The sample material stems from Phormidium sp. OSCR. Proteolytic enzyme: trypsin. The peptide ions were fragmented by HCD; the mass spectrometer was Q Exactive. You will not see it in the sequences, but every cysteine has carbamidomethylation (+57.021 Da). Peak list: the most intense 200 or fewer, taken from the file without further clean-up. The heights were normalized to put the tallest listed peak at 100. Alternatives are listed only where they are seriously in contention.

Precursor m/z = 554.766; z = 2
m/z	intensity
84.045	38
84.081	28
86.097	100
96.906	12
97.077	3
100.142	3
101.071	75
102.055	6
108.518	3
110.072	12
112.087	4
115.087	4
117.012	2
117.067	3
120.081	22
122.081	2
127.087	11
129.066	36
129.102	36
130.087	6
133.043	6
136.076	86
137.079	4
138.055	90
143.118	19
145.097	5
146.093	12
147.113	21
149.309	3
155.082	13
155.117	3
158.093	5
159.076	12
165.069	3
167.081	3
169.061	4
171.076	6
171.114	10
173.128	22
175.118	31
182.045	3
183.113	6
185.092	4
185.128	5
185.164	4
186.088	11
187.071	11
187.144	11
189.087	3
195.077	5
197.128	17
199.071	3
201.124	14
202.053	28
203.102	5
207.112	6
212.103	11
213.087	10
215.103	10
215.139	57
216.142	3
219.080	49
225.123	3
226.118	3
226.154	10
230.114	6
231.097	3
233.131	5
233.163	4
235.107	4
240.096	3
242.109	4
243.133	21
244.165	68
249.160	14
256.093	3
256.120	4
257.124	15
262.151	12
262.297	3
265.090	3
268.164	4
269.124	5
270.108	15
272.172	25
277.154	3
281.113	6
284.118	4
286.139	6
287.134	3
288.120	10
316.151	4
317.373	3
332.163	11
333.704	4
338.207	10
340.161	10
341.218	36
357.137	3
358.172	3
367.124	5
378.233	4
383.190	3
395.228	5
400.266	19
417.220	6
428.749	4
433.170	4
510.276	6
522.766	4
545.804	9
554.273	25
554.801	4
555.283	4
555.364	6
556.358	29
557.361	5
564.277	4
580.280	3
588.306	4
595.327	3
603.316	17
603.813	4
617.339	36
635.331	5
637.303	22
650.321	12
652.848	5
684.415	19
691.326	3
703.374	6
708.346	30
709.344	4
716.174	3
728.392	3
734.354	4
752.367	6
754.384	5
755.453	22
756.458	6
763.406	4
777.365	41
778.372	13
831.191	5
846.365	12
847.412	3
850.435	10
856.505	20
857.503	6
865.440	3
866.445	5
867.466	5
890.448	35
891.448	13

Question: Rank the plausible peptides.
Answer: AM(ox)LCGANLSR, probability 98%

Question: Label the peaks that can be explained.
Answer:
  175.118 y1
  262.151 y2
  617.339 y6
  777.365 y7
  890.448 y8
  219.080 b2
  332.163 b3
  158.093 y1-NH3
  155.082 b2-CH4SO
  268.164 b3-CH4SO
  522.766 parent-CH4SO^2
  86.097 L/I immonium
  112.087 R-NH3 immonium
  133.043 C(cam) immonium
  778.372 y7 iso1
  891.448 y8 iso1